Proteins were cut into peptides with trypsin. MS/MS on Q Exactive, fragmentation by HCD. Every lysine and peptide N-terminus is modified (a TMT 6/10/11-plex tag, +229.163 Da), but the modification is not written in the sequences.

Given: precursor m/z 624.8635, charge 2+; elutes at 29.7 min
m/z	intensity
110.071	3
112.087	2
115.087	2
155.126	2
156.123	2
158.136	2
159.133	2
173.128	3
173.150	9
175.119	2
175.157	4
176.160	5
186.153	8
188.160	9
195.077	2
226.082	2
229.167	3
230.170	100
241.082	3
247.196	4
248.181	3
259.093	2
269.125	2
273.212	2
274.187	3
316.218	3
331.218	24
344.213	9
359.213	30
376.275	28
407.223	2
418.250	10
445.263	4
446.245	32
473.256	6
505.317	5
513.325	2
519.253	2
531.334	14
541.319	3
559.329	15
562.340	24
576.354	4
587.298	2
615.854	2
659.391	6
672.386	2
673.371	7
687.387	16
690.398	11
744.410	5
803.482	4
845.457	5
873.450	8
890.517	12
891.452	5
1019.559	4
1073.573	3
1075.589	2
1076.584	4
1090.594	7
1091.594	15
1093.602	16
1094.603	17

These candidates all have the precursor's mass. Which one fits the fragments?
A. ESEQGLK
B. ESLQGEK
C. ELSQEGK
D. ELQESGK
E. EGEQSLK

B, namely ESLQGEK. b and y ions that find a matching peak: 6 for A, 12 for B, 8 for C, 4 for D and 4 for E.

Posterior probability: 99%
Interpreted peaks: [(230.170, "intact tag"), (331.218, "a1"), (359.213, "b1"), (376.275, "y1"), (418.250, "a2"), (446.245, "b2"), (505.317, "y2"), (531.334, "a3"), (541.319, "b3-18"), (559.329, "b3"), (562.340, "y3"), (615.854, "p-18^2"), (659.391, "a4"), (672.386, "y4-18"), (673.371, "y4-17"), (687.387, "b4"), (690.398, "y4"), (744.410, "b5"), (803.482, "y5"), (845.457, "a6"), (873.450, "b6"), (890.517, "y6")]